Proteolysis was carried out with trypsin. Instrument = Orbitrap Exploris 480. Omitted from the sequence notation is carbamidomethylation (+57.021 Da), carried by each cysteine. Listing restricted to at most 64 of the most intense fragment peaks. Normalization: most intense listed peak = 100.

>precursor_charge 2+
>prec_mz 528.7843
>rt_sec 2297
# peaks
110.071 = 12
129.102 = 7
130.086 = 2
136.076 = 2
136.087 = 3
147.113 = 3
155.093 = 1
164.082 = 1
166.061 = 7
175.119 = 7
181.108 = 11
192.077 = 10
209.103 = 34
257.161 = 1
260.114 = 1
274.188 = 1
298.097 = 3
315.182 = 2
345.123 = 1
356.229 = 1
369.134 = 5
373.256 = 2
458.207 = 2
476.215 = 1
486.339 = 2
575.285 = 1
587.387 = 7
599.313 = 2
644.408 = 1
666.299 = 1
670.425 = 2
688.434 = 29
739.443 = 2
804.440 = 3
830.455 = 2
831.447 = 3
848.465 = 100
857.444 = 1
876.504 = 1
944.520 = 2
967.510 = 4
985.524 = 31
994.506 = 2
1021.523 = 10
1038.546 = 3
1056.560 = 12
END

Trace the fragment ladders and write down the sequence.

The neutral mass of the precursor (m/z 528.7843, 2+) is 1055.554 Da.

y-ion series, C-terminus onward, starting at 19.018 (water plus a proton):
y1 175.119: +156.101 = R
y2 274.188: +99.069 = V
y3 373.256: +99.068 = V
y4 486.339: +113.083 = L/I
y5 587.387: +101.048 = T
y6 688.434: +101.047 = T
y7 848.465: +160.031 = C(+57.02)
y8 985.524: +137.059 = H
From the final y ion to the whole peptide (MH+): 71.04 = A

b ions read from the N-terminal end; the starting point is a proton (1.007):
b2 209.103: +208.096 = a mass that would fit A + H
b3 369.134: +160.031 = C(+57.02)

matched_peptide = AHCTTIVVR; calculated_mass = 1055.555 Da. The masses do not tell L from I, so that choice is not read from the ladders.

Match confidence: very high
Peak labels: {"y(1)": 175.119, "y(2)": 274.188, "y(3)": 373.256, "y(4)": 486.339, "y(5)": 587.387, "y(6)": 688.434, "y(7)": 848.465, "y(8)": 985.524, "b(2)": 209.103, "b(3)": 369.134, "y(2)-NH3": 257.161, "y(3)-NH3": 356.229, "y(6)-H2O": 670.425, "y(7)-H2O": 830.455, "y(7)-NH3": 831.447, "y(8)-H2O": 967.510, "b(6)-H2O": 666.299, "a(2)": 181.108, "p": 1056.560, "HC internal": 298.097, "CTTI internal": 476.215, "Imm-H": 110.071}